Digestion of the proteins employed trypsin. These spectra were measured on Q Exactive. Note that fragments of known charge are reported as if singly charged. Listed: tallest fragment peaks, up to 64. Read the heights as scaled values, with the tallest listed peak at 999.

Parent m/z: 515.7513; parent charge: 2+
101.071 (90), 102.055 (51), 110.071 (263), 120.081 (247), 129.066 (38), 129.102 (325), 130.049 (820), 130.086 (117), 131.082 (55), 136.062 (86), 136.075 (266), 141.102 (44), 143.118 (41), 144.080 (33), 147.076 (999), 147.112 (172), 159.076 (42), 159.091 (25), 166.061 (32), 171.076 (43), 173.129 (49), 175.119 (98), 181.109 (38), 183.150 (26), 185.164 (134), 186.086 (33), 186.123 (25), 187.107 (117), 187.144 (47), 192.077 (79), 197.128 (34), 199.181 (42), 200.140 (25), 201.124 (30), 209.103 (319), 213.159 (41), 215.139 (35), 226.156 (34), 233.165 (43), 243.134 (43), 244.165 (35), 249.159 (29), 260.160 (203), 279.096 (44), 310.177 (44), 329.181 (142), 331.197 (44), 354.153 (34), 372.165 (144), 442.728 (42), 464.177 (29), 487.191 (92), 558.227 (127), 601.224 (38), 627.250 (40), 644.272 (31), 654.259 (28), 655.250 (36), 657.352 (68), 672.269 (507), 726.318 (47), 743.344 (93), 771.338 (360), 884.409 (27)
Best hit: AHYDANVLQ
How sure: confident
Alternatives: nothing close
Elemental formula: C45H67N13O15 | Monoisotopic mass: 1029.4880 Da | Precursor mass error: +0.1 ppm | Matched intensity: 65% | Measured neutral mass: 1029.488 Da | Order taken from the database: A1-H2
Peak annotations: 101.071 = immonium Q, 110.071 = immonium H, 129.066 = y1-H2O, 130.049 = y1-NH3, 136.075 = immonium Y, 147.076 = y1, 181.109 = a2, 185.164 = internal VL-CO, 186.086 = internal AN, 209.103 = b2, 213.159 = internal VL, 243.134 = y2-NH3, 260.160 = y2, 279.096 = internal YD, 354.153 = b3-H2O, 372.165 = b3, 464.177 = internal YDAN, 487.191 = b4, 558.227 = b5, 644.272 = a6, 654.259 = b6-H2O, 655.250 = b6-NH3, 672.269 = b6, 743.344 = a7, 771.338 = b7